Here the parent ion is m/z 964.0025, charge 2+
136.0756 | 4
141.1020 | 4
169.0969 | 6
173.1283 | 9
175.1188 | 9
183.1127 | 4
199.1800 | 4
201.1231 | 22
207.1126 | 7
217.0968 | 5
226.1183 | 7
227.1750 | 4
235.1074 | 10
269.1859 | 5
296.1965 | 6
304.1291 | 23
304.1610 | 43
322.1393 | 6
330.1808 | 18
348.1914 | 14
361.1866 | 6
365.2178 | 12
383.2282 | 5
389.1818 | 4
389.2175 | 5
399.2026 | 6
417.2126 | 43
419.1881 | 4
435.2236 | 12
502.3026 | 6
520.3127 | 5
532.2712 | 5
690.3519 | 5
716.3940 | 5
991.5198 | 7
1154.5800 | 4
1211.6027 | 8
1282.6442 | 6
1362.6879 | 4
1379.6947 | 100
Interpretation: LSFSIPAGYFQAILDER
How sure: high
Close rivals: -
Modifications: none
Monoisotopic mass: 1925.9887 Da
Precursor error: +0.9 ppm
Backbone bonds with an ion: 13 of 16
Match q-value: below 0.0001
Protein: Lipoprotein (VSAL_I2351, B6EJQ4)
Organism: Aliivibrio salmonicida
Observed mass: 1925.990 Da
Residues whose order the peaks leave open: L1-S2, P6-A7, F10-Q11
Ion assignments:
136.0756 → imm(Y)
141.1020 → PA-CO internal
169.0969 → PA internal
173.1283 → a2
175.1188 → y1
183.1127 → b2-H2O
199.1800 → IL-CO internal
201.1231 → b2
207.1126 → SF-CO internal
217.0968 → SF-H2O internal
226.1183 → PAG internal
227.1750 → IL internal
235.1074 → SF internal
304.1291 → SFS-H2O internal
304.1610 → y2
322.1393 → SFS internal
330.1808 → b3-H2O
348.1914 → b3
389.1818 → PAGY internal
417.2126 → b4-H2O
419.1881 → y3
435.2236 → b4
532.2712 → y4
690.3519 → y12++
716.3940 → b7
991.5198 → y8
1154.5800 → y9
1211.6027 → b11
1282.6442 → b12
1379.6947 → y12

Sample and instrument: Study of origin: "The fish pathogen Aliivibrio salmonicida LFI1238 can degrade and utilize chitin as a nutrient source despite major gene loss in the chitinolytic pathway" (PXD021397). Sampled organism(s): Aliivibrio salmonicida LFI1238. The protease here was trypsin. Mass spectrometer Q Exactive, fragmentation HCD.